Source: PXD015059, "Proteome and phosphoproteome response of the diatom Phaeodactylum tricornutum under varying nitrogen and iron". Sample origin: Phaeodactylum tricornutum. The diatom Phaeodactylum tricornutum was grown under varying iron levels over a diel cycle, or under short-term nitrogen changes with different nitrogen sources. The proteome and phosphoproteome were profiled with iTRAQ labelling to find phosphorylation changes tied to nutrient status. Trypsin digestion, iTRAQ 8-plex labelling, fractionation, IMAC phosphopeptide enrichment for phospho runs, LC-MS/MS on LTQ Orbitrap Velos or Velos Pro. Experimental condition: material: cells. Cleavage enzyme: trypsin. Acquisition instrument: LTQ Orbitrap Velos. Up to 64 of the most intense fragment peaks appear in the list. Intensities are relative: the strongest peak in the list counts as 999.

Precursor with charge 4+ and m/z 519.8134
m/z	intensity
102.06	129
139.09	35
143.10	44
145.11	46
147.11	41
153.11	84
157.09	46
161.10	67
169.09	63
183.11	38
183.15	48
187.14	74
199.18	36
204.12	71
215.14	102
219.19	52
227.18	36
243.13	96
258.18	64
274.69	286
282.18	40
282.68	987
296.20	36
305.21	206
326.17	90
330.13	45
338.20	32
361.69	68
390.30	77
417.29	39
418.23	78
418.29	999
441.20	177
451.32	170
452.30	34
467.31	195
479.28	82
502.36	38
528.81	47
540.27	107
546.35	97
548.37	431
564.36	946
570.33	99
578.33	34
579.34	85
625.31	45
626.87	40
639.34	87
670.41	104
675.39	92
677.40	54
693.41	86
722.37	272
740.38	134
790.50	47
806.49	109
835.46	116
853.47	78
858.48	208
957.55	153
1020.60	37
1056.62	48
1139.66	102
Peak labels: 451.32 y1, 564.36 y2, 282.68 y2^2, 693.41 y3, 806.49 y4, 418.29 b1, 858.48 b5, 957.55 b6, 1056.62 b7, 546.35 y2-H2O, 675.39 y3-H2O, 338.20 y3-H2O^2, 1139.66 b8-H2O, 390.30 a1, 187.14 int. TI-CO, 199.18 int. IL-CO, 215.14 int. TI, 227.18 int. IL, 243.13 int. LE, 326.17 int. PLD, 330.13 int. DDV, 441.20 int. PLDD, 540.27 int. PLDDV, 639.34 int. PLDDVV, 102.06 imm. E, 305.21 tag ion
Call: (itraq8)-IPLDDVVTILEP(ox)K(itraq8) - 75%
Measured neutral mass: 2075.224 Da